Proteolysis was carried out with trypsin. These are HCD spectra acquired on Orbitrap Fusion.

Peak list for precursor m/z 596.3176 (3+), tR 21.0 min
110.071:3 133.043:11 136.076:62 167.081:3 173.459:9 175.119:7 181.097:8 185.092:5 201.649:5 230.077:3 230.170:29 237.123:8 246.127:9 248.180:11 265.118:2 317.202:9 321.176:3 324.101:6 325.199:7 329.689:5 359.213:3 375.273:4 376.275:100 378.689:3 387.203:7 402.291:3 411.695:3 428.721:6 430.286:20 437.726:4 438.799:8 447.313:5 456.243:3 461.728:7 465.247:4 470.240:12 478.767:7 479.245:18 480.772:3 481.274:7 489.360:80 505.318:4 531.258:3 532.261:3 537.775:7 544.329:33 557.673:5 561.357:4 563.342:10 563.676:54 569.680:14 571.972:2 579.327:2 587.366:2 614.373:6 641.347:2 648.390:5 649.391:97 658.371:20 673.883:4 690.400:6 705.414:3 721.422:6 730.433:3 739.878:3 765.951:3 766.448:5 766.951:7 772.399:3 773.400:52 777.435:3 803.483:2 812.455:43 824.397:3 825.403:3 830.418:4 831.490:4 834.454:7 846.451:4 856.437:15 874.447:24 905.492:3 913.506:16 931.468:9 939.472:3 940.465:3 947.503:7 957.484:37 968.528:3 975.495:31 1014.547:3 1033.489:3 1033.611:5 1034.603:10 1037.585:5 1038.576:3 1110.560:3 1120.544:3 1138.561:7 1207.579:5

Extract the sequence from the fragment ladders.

Since the precursor at m/z 596.3176 has charge 3+, its neutral mass is 1785.931 Da.

y ions in order from the C-terminus, measured from water plus a proton (19.018):
y1 376.275: +357.257 = K(+229.16)
y2 489.360: +113.085 = L/I
y3 649.391: +160.031 = C(+57.02)
y4 812.455: +163.064 = Y
y5 913.506: +101.051 = T
y6 1014.547: +101.041 = T
From the final y ion to the full peptide (MH+): 772.39 = a stretch of undetermined residues

b-ion ladder, read starting at the N-terminus, from a single proton (1.007):
b1 317.202: +316.195 = S with the terminal +229.16
b2 430.286: +113.084 = L/I
b3 544.329: +114.043 = N
b4 658.371: +114.042 = N
b5 773.400: +115.029 = D
b6 874.447: +101.047 = T
b7 975.495: +101.048 = T
b8 1138.561: +163.066 = Y
From the final b ion to the whole peptide (MH+ minus water): 630.37 = a stretch of undetermined residues

Answer: the peptide is (tmt)-SINNDTTYC(cam)IK(tmt), with calculated mass 1785.934 Da. The steps do not tell L from I, so the letters chosen there are not shown by the ladders.

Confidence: confident, 99%
Assigned peaks:
ion	m/z
y1	376.28
y2	489.36
y3	649.39
y3++	325.20
y4	812.46
y5	913.51
y6	1014.55
b1	317.20
b2	430.29
b3	544.33
b4	658.37
b5	773.40
b6	874.45
b7	975.50
b8	1138.56
b4-NH3	641.35
b6-H2O	856.44
b7-H2O	957.48
b8-H2O	1120.54
a2	402.29
a6	846.45
a7	947.50
a8	1110.56
int(ND)	230.08
int(TY-CO)	237.12
int(TY)	265.12
int(YC(cam))	324.10
immonium C(cam)	133.04
immonium Y	136.08
whole tag	230.17